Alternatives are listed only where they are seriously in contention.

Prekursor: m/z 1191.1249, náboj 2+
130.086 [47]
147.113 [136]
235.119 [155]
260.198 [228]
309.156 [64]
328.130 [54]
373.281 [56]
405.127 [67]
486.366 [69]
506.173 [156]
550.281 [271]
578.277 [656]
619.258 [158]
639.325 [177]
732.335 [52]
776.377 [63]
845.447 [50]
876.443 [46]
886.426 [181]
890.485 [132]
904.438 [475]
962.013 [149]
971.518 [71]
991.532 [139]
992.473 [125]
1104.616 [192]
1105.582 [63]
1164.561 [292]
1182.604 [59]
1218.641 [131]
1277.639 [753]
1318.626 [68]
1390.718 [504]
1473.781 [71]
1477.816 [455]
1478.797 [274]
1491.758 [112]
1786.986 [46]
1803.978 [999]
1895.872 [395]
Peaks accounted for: y1 (147.113), y2 (260.198), y3 (373.281), y4 (486.366), y8 (890.485), y9 (991.532), y10 (1104.616), y13 (1477.816), y16 (1803.978), b3 (328.130), b5 (578.277), b7 (776.377), b8 (904.438), b10 (1164.561), b11 (1277.639), b11++ (639.325), b12 (1390.718), b13 (1491.758), b17 (1895.872), y1-NH3 (130.086), y15-NH3++ (845.447), y17-H2O++ (962.013), b8-H2O (886.426), a5 (550.281), a8 (876.443), prec-NH3++ (1182.604), int(HP) (235.119), int(SSDD) (405.127)
Proposed peptide: C[Pyro-carbamidomethyl]IAIHPTQPYILTSSDDLLIK (more likely than not, 70%); else other (less likely, 30%)
Neutral mass: 2380.235 Da

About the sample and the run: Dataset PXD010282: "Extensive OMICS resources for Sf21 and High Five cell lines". Species in the dataset: Spodoptera frugiperda and Trichoplusia ni. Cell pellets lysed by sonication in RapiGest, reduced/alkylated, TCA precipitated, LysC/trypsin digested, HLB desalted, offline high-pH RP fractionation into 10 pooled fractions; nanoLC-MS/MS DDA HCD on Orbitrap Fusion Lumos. Experimental condition: strain: High Five; material: cells; extract: tryptic peptides, high pH reversed-phase prefractionated; method: MaxQuant Andromeda peak list, HCD FTMS. The digestion used trypsin. Peaks come from MaxQuant's processed lists, in which most multiply charged fragments are given as 1+.